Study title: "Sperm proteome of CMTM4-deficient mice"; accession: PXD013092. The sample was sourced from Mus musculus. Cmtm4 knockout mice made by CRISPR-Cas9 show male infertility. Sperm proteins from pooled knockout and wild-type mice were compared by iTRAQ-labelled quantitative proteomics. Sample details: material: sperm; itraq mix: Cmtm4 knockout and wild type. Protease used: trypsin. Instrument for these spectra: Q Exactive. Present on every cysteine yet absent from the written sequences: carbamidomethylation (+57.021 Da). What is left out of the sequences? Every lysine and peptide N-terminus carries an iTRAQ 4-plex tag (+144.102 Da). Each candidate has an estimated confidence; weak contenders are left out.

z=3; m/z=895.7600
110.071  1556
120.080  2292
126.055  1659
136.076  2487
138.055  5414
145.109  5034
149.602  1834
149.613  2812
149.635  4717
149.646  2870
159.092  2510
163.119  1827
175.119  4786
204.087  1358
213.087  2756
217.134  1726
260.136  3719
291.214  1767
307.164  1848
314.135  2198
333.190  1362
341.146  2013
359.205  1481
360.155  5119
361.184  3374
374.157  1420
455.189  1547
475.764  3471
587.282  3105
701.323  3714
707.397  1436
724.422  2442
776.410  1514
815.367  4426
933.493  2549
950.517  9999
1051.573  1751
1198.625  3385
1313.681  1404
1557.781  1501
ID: DTPENNPDTPFDFTPENYKR
Estimated probability: 99%
Modifications: only the fixed ones; Calculated monoisotopic mass: 2684.2598 Da; Backbone bonds with an ion: 11 of 19; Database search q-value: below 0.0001; Source protein: NADH dehydrogenase [ubiquinone] flavoprotein 2, mitochondrial (Ndufv2, Q9D6J6); Protein positions: 42-61; Taxon: Mus musculus; Neutral mass: 2684.258 Da; Order not fixed by the main ion series: P3-E4, P7-T9, P10-D12, P15-E16, N17-K19
Annotated peaks: 175.119 -> y1; 724.422 -> y4; 950.517 -> y6; 475.764 -> y6(2+); 1051.573 -> y7; 1198.625 -> y8; 1557.781 -> y11; 260.136 -> b1; 361.184 -> b2; 587.282 -> b4; 701.323 -> b5; 815.367 -> b6; 707.397 -> y4-NH3; 933.493 -> y6-NH3; 333.190 -> a2; 213.087 -> PD internal; 314.135 -> PDT internal; 341.146 -> PEN internal; 360.155 -> PFD internal; 455.189 -> PENN internal; 776.410 -> PENYK internal; 120.080 -> imm. F; 136.076 -> imm. Y; 145.109 -> intact tag